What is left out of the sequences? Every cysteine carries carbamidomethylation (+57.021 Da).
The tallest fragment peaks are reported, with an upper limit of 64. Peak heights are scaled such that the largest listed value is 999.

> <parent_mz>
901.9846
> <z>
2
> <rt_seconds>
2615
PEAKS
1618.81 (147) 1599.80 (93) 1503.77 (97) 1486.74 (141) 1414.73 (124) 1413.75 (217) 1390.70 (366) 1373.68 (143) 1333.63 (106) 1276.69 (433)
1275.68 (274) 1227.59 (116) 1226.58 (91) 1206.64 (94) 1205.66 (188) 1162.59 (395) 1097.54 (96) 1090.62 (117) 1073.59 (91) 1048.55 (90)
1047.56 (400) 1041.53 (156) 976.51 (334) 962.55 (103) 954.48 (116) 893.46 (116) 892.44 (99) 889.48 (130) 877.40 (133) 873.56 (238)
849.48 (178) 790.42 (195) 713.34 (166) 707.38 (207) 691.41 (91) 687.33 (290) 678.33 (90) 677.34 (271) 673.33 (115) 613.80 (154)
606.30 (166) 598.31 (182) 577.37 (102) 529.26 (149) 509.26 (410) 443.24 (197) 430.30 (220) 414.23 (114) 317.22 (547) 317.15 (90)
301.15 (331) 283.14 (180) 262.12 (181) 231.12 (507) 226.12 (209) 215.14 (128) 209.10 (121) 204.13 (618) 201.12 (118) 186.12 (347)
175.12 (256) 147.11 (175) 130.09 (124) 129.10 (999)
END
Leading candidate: FNKHADQLSANFLLGK (99%)
PTMs: none | Chemical formula: C82H127N23O23 | Precursor mass error: +4.0 ppm | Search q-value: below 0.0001 | Observed mass: 1801.955 Da | Order not shown by the fragments: F1-N2, Q7-L8, S9-A10
Labelled peaks:
* 129.10 = y1-H2O
* 130.09 = y1-NH3
* 147.11 = y1
* 186.12 = y2-H2O
* 201.12 = internal LS
* 204.13 = y2
* 209.10 = internal HA
* 262.12 = b2
* 317.22 = y3
* 430.30 = y4
* 509.26 = b4-H2O
* 577.37 = y5
* 598.31 = b5
* 613.80 = b11++
* 678.33 = b12-H2O++
* 687.33 = b12++
* 691.41 = y6
* 707.38 = y13++
* 713.34 = b6
* 849.48 = y8
* 893.46 = parent-NH3++
* 954.48 = b8
* 1073.59 = y10-NH3
* 1090.62 = y10
* 1205.66 = y11
* 1226.58 = b11
* 1227.59 = b11 13C
* 1276.69 = y12
* 1413.75 = y13
* 1486.74 = b13
* 1599.80 = b14

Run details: Source species: Streptomyces peucetius subsp. caesius. Digestion of the proteins employed trypsin. Recorded with HCD fragmentation (instrument: Q Exactive HF).